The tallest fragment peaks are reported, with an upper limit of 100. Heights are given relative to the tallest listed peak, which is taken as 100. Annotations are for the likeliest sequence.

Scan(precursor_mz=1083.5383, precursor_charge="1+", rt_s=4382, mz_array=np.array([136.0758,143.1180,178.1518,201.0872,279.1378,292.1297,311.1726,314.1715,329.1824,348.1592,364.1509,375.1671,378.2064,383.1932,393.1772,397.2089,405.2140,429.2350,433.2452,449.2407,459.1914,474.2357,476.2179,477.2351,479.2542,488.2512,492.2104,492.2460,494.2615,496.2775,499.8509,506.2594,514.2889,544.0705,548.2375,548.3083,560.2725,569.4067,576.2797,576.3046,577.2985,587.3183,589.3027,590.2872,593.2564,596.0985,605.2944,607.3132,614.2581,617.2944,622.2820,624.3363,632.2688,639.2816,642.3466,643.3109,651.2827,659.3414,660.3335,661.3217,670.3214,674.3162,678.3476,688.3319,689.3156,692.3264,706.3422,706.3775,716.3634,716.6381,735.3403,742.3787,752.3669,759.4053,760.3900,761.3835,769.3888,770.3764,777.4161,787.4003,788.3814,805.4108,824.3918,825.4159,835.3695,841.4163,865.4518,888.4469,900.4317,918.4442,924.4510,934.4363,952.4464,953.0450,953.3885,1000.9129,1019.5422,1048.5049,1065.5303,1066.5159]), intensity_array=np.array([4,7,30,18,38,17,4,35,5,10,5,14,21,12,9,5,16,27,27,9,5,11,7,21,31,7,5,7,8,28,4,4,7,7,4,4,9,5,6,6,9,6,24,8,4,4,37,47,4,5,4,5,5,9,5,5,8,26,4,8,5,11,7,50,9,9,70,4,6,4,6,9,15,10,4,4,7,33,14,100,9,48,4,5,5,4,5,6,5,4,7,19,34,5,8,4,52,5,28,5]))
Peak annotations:
mz,ion
279.1378,y(2)
378.2064,y(3)
479.2542,y(4)
607.3132,y(5)
770.3764,y(6)
201.0872,b(2)
314.1715,b(3)
477.2351,b(4)
605.2944,b(5)
706.3422,b(6)
805.4108,b(7)
952.4464,b(8)
589.3027,y(5)-H2O
590.2872,y(5)-NH3
706.3775,y(6)-CH4SO
752.3669,y(6)-H2O
865.4518,y(7)-H2O
688.3319,b(6)-H2O
689.3156,b(6)-NH3
787.4003,b(7)-H2O
788.3814,b(7)-NH3
888.4469,b(8)-CH4SO
934.4363,b(8)-H2O
449.2407,a(4)
577.2985,a(5)
678.3476,a(6)
777.4161,a(7)
924.4510,a(8)
1019.5422,prec-CH4SO
1065.5303,prec-H2O
1066.5159,prec-NH3
292.1297,YQ internal
311.1726,QTV-H2O internal
329.1824,QTV internal
348.1592,TVM[Oxidation] internal
375.1671,YQT-H2O internal
393.1772,YQT internal
405.2140,IYQ internal
476.2179,QTVM[Oxidation] internal
492.2460,YQTV internal
506.2594,IYQT internal
136.0758,imm(Y)
Interpretation: AEIYQTVM[Oxidation]L
Conf.: confident, 99%
Elemental formula: C48H78N10O16S
Calculated monoisotopic mass: 1082.5318 Da
Precursor error: -0.7 ppm
Explained intensity: 67%
Bond coverage: 7 of 8
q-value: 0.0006
Neutral mass: 1082.531 Da
Order taken from the database: A1-E2

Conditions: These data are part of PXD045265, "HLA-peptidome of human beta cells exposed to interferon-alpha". The sample was taken from Homo sapiens. Digestion enzyme: none used. MS/MS acquired on Q Exactive HF.